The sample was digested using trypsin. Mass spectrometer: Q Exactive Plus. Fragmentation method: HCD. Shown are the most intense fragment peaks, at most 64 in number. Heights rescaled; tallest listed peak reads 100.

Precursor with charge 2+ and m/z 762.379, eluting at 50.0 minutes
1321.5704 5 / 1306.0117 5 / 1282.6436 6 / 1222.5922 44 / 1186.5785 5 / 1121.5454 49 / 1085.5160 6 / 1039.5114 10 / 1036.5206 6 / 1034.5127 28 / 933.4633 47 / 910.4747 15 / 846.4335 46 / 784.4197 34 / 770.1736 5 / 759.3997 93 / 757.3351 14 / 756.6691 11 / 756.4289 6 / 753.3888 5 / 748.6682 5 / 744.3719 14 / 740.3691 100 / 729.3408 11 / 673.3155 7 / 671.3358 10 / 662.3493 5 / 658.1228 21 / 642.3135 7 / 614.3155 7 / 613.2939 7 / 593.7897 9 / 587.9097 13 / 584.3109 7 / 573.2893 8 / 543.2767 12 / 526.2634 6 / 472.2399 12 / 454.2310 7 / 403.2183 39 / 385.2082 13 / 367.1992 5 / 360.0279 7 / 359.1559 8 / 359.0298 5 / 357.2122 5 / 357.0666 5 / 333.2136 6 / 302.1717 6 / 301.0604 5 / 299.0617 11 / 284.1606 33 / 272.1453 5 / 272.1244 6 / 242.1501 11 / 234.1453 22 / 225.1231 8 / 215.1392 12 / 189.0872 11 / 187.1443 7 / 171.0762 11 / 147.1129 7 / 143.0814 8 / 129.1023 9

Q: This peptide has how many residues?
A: Its length is 16 residues.

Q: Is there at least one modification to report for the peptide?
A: No, there is none to report.

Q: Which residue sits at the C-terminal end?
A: The residue is lysine (K).

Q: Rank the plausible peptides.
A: STITSTSSPGSNAVSK
ID confidence: very strong

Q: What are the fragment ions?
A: 129.1023 [y1-H2O+], 147.1129 [y1+], 171.0762 [b2-H2O+], 187.1443 [int. TI-CO], 189.0872 [b2+], 215.1392 [int. TI], 234.1453 [y2+], 272.1244 [int. SSP], 284.1606 [b3-H2O+], 302.1717 [b3+], 333.2136 [y3+], 385.2082 [b4-H2O+], 403.2183 [b4+], 472.2399 [b5-H2O+], 526.2634 [int. PGSNAV], 573.2893 [b6-H2O+], 662.3493 [y7+], 759.3997 [y8+], 846.4335 [y9+], 933.4633 [y10+], 1034.5127 [y11+], 1121.5454 [y12+], 1222.5922 [y13+]